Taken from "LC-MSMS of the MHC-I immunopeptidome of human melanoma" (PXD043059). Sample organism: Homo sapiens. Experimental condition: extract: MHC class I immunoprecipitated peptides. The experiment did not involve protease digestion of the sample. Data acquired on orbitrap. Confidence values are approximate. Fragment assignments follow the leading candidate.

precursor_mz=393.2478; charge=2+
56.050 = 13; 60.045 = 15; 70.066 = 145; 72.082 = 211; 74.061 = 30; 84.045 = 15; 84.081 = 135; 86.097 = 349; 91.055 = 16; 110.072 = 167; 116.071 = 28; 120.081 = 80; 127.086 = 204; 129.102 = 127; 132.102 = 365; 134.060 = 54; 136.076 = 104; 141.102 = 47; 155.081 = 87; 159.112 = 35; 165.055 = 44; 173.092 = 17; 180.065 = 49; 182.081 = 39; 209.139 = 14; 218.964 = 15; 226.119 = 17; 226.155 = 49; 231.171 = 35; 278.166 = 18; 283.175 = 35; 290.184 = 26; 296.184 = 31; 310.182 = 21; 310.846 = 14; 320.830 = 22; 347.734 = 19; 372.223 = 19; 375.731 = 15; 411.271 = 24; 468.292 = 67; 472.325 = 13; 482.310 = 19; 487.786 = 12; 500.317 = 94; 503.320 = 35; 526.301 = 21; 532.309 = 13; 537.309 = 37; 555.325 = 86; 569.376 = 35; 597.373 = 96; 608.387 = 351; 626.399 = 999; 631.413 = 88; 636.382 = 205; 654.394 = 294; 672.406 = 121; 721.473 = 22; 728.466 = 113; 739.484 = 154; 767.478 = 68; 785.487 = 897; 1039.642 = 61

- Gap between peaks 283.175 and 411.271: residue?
  The residue mass of lysine (K) is 128.095, which matches the gap of 128.096.

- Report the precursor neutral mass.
  784.481 Da, from (m/z − 1.00728) × 2.

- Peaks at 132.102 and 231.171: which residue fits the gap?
  The peaks are 99.069 apart, matching valine (V) with residue mass 99.068.

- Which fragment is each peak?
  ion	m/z
y1 +L	132.102
y2 +V	231.171
y5 +KGS	503.320
y6 +K	631.413
y7 +P	728.466
b2 +GP	155.081
b3 +K	283.175
b4 +K	411.271
b5 +G	468.292
b6 +S	555.325
b6++	278.166
b7 +V	654.394
b6-H2O	537.309
b7-H2O	636.382
a2	127.086
a7	626.399
prec	785.487
internal KGSV	372.223
internal PKKGSV	597.373
imm S	60.045
imm P	70.066
imm V	72.082
imm K-NH3	84.081
imm L/I	86.097

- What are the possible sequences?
  GPKKGSVL
Match confidence: 0.99

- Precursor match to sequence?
  Calculated m/z 393.2476 implies an error of +0.5 ppm.

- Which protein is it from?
  Pleckstrin homology domain-containing family J member 1 (PLEKHJ1, Q9NW61), residues 26 to 33.

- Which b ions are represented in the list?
  b2, b3, b4, b5, b6 and b7.